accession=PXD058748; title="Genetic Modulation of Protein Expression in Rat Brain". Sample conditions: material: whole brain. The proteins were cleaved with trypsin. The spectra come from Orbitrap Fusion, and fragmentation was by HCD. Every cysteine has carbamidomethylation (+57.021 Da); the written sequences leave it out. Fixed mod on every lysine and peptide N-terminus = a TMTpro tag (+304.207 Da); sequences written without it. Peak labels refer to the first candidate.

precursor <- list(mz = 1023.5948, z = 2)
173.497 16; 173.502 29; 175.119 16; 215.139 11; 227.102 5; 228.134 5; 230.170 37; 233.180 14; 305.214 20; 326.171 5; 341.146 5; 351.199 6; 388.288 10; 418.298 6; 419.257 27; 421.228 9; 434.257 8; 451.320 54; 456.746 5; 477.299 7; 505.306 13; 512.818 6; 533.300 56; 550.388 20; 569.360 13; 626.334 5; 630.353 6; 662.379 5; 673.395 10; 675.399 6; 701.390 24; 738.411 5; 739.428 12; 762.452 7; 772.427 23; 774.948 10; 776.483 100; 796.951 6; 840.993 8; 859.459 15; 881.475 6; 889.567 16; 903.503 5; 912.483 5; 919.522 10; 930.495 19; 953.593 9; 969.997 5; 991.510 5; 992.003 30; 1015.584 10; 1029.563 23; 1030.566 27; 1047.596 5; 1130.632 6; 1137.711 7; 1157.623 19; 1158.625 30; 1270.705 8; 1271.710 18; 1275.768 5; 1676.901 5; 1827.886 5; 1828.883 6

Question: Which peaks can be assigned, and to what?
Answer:
  451.320 y1
  550.388 y2
  776.483 y4
  889.567 y5
  419.257 b1
  533.300 b2
  630.353 b3
  701.390 b4
  772.427 b5
  859.459 b6
  930.495 b7
  1029.563 b8
  1157.623 b9
  1270.705 b10
  912.483 b7-H2O
  505.306 a2
  673.395 a4
  227.102 PE internal
  228.134 VQ internal
  326.171 PEV internal
  305.214 cleaved tag
  1030.566 b8 M+1

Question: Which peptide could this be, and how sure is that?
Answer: NNPAASAVQIPEVK
Chance of being right: 99%

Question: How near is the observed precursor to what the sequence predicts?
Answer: Calculated m/z: 1023.5956; error: -0.8 ppm.

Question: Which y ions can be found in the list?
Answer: y1, y2, y4 and y5.

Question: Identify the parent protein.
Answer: Zinc finger RNA-binding protein (Zfr, Q562A2), residues 527 to 540.